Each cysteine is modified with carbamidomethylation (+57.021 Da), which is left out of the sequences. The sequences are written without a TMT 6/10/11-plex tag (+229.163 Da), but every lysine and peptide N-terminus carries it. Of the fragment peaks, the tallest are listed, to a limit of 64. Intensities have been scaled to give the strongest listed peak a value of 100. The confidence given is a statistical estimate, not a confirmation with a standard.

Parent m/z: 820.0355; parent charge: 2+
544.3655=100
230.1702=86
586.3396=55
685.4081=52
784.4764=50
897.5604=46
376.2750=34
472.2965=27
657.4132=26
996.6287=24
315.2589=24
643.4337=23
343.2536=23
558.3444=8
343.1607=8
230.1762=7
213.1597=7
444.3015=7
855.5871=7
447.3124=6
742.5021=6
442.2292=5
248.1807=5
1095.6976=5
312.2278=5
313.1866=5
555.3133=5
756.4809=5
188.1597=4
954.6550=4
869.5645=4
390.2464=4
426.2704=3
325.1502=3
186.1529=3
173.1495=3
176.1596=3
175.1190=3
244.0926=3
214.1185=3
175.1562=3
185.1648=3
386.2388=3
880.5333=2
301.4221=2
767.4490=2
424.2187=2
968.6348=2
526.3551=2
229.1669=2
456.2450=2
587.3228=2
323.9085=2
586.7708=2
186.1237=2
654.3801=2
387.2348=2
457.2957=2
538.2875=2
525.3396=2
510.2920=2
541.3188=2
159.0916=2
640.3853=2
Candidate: IENVVLVVPAK - confident, 99%
Modifications: only the fixed ones
Elemental formula: C71[13C]8H137N15[15N]2O19
Matched intensity: 90%
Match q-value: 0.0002
Source protein: Xaa-Pro aminopeptidase 1 (Xpnpep1, Q6P1B1)
Position in protein: 536-546
Stretches of unproven order: none
Annotation: VL-CO internal (185.1648), NV-CO internal (186.1237), VL internal (213.1597), NV internal (214.1185), intact tag (230.1702), EN internal (244.0926), VVL internal (312.2278), NVV internal (313.1866), a(1) (315.2589), ENV-H2O internal (325.1502), ENV internal (343.1607), b(1) (343.2536), y(1) (376.2750), NVVL internal (426.2704), ENVV internal (442.2292), a(2) (444.3015), y(2) (447.3124), b(2) (472.2965), y(3)-H2O (526.3551), y(3) (544.3655), a(3) (558.3444), b(3) (586.3396), y(4) (643.4337), a(4) (657.4132), b(4) (685.4081), y(5) (742.5021), a(5) (756.4809), b(5)-NH3 (767.4490), b(5) (784.4764), y(6) (855.5871), a(6) (869.5645), b(6)-NH3 (880.5333), b(6) (897.5604), y(7) (954.6550), a(7) (968.6348), b(7) (996.6287), b(8) (1095.6976)

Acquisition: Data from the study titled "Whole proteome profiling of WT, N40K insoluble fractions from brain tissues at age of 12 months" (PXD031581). The sample was taken from Mus musculus. Recorded for this sample: run type: fraction series; material: hippocampus; time: 12 months of age; extract: RIPA-insoluble fraction (8 M urea, 2% SDS); tmt mix: wild type and N40K transgenic; fraction: 28. The digestion used trypsin. Data were collected with HCD fragmentation on Q Exactive HF.